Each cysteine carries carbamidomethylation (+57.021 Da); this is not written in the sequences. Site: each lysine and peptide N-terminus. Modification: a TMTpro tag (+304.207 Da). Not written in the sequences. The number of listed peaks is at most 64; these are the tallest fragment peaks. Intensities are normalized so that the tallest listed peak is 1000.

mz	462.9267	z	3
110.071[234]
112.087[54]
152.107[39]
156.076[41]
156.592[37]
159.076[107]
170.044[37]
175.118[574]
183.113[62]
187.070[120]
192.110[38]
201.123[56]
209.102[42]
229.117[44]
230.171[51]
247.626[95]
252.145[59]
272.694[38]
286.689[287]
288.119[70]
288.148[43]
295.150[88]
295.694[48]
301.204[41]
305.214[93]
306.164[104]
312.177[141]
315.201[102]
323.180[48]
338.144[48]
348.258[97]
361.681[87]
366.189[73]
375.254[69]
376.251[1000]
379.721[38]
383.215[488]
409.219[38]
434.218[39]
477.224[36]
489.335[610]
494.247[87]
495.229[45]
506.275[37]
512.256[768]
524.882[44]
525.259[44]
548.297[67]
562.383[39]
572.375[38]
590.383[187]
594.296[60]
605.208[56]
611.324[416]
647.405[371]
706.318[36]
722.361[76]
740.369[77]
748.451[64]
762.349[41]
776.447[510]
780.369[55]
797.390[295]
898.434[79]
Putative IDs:
1. ALTGEVEAHR: 0.99
Theoretical neutral mass: 1385.7588 Da
Explained intensity: 84%
From protein: Spectrin beta chain, non-erythrocytic 4 (SPTBN4, Q9H254)
Ion assignments: 376.251 = b1, 512.256 = y4, 489.335 = b2, 175.118 = y1, 776.447 = b5, 383.215 = y3, 611.324 = y5, 647.405 = b4, 797.390 = y7, 110.071 = H immonium, 590.383 = b3, 312.177 = y2, 187.070 = int. GE, 159.076 = int. TG, 306.164 = y5 2+, 348.258 = a1, 247.626 = y4-H2O 2+, 305.214 = tag ion, 295.150 = y2-NH3, 494.247 = y4-H2O, 361.681 = y6-H2O 2+, 898.434 = y8, 740.369 = y6, 722.361 = y6-H2O, 366.189 = y3-NH3, 288.119 = int. TGE, 748.451 = a5, 594.296 = y5-NH3, 201.123 = int. EV-CO, 780.369 = y7-NH3, 112.087 = R-NH3 immonium, 338.144 = int. EAH, 495.229 = y4-NH3, 229.117 = int. EV, 209.102 = int. AH, 562.383 = a3, 192.110 = y3 2+, 572.375 = b3-H2O, 156.592 = y2 2+

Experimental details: The sample originates from Homo sapiens. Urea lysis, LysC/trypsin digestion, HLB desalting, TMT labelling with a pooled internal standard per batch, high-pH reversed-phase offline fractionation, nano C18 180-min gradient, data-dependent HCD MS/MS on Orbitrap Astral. Sample details: run type: fraction series; material: spinal cord tissue; extract: high-pH reversed-phase peptide fraction; fraction: 55. For digestion, trypsin was used. Instrument: Orbitrap Astral, HCD.